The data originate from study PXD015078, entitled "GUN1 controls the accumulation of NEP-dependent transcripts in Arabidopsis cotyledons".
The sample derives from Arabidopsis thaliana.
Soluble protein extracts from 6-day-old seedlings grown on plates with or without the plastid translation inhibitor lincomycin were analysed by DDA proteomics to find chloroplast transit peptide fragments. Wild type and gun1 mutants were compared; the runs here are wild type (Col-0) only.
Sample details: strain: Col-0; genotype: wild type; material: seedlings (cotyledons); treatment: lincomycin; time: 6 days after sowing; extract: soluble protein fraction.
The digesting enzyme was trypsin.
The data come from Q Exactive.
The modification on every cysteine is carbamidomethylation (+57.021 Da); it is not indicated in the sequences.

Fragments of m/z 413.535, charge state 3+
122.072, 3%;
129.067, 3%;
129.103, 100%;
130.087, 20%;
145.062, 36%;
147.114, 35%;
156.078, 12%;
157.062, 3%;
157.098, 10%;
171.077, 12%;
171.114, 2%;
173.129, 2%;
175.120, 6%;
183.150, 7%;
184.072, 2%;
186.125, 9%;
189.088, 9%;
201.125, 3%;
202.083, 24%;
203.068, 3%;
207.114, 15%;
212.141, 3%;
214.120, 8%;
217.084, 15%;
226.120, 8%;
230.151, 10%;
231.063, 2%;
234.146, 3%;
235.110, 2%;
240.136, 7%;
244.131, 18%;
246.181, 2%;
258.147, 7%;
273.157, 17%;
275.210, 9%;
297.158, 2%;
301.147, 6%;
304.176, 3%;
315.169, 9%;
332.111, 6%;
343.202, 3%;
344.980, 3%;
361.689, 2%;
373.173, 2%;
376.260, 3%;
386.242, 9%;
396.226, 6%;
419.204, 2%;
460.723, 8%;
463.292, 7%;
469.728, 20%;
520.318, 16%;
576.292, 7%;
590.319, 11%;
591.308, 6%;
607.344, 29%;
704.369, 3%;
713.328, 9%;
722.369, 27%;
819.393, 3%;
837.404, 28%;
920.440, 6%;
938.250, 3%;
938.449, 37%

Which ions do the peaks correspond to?
y1 +K: 147.11
y2 +K: 275.21
y3 +T: 376.26
y4 +S: 463.29
y5 +G: 520.32
y6 +S: 607.34
y6++: 304.18
y7 +D: 722.37
y7++: 361.69
y8 +D: 837.40
y8++: 419.20
y9 +T: 938.45
y9++: 469.73
y12++ +GGV: 576.29
b2 +SG: 145.06
b3 +G: 202.08
b4 +V: 301.15
y1-H2O: 129.10
y1-NH3: 130.09
y6-NH3: 590.32
y7-H2O: 704.37
y8-H2O: 819.39
y9-H2O: 920.44
y9-H2O++: 460.72
b3-H2O: 184.07
a4: 273.16
internal GV: 157.10
internal ST-H2O: 171.08
internal VT-CO: 173.13
internal ST: 189.09
internal VT: 201.13
internal DS: 203.07
internal TK-H2O: 212.14
internal GGV: 214.12
internal TD: 217.08
internal TK: 230.15
internal DD: 231.06
internal GVT-H2O: 240.14
internal GVT: 258.15
internal GGVT: 315.17
internal TDD: 332.11
internal GVTD: 373.17

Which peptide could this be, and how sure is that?
SGGVTDDSGSTKK
Certainty: secure

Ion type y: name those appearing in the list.
y1, y2, y3, y4, y5, y6, y7, y8, y9 and y12.

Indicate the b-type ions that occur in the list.
b2, b3 and b4.

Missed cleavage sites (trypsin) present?
1 altogether: after K12.

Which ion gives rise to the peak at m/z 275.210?
The peak at m/z 275.210 is assigned to y2, which represents the last 2 residues (KK), charge 1+.